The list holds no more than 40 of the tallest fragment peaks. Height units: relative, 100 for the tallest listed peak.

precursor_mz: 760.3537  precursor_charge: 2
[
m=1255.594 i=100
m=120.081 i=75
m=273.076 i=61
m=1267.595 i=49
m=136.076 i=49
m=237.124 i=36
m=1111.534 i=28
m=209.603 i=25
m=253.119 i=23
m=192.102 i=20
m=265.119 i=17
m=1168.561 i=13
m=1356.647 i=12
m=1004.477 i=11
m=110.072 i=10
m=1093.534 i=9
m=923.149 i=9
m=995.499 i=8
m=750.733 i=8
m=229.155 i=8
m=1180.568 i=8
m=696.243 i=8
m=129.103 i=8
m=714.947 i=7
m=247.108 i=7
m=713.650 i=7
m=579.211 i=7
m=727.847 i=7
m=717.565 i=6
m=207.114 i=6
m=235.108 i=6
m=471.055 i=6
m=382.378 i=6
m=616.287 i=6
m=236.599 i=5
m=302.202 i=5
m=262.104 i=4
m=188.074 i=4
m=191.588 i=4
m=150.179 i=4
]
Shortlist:
#1 YTSGPGSRISSSSFS: 0.99
PTMs: none; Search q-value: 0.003; Source protein: Keratin, type II cytoskeletal 8 (KRT8, P05787); Position in protein: 25-39; Taxon: Homo sapiens; Residues whose order the peaks leave open: P5-S11, F14-S15
Fragment annotation: immonium F at 120.081, immonium Y at 136.076, y2-H2O at 235.108, a2 at 237.124, b2-H2O at 247.108, y2 at 253.119, int SSS at 262.104, b2 at 265.119, b11 at 1093.534, y11 at 1111.534, y12 at 1168.561, b12 at 1180.568, y13 at 1255.594, b13 at 1267.595, y14 at 1356.647

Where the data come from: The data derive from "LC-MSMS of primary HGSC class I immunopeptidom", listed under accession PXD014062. Organism of origin: Homo sapiens. Tumor homogenized in CHAPS lysis buffer; MHC class I peptides immunoprecipitated with W6/32 antibody beads, dried; nano-LC C18 56-min gradient on Q Exactive HF, data-dependent top-20 MS/MS. Conditions of this sample: material: ovarian tumor tissue; clinical group: high-grade serous ovarian carcinoma; extract: MHC class I immunoprecipitated peptides (W6/32). Peptides analyzed as is, no protease digest. Run on Q Exactive HF.